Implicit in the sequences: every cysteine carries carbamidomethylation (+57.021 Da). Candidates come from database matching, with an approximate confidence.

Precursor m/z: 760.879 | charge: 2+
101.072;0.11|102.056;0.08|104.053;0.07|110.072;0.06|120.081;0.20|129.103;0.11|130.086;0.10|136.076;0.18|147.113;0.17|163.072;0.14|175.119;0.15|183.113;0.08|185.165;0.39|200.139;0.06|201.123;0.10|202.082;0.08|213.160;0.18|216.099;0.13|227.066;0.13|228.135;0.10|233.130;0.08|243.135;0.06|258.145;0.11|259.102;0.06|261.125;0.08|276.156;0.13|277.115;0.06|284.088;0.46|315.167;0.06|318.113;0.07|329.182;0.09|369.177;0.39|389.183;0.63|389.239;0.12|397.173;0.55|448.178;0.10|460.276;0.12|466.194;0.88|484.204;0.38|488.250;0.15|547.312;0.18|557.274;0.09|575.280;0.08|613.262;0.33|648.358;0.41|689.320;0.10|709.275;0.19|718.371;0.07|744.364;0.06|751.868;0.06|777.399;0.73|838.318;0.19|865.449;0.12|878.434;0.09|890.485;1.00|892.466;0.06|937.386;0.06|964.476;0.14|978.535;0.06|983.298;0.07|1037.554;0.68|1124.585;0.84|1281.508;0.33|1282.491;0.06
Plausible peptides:
1. EN[-17.0265]GLSFLETSALEK (prob. 70%)
Peak assignments: y8 = 890.485 | b5-H2O = 466.194 | y10 = 1124.585 | y7 = 777.399 | y9 = 1037.554 | b4 = 397.173 | b3 = 284.088 | y6 = 648.358 | a4 = 369.177 | b5 = 484.204 | b6-H2O = 613.262 | imm. F = 120.081 | y5 = 547.312 | y1 = 147.113 | y2 = 276.156 | b2 = 227.066 | y3 = 389.239 | y4 = 460.276 | y2-H2O = 258.145 | y1-H2O = 129.103 | int(LS) = 201.123 | y1-NH3 = 130.086 | a1 = 102.056 | int(LS-H2O) = 183.113 | b7 = 744.364 | int(LE) = 243.135 | parent-H2O^2 = 751.868

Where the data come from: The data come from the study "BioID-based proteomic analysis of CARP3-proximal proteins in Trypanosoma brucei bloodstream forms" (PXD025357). Derived from Trypanosoma brucei. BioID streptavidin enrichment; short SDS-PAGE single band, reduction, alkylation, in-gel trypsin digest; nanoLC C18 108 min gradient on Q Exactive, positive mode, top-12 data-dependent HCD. Experimental condition: material: cells; time: bloodstream form. Digest: trypsin. Which instrument? Q Exactive. The software merged each recognised isotope cluster into one peak at charge 1.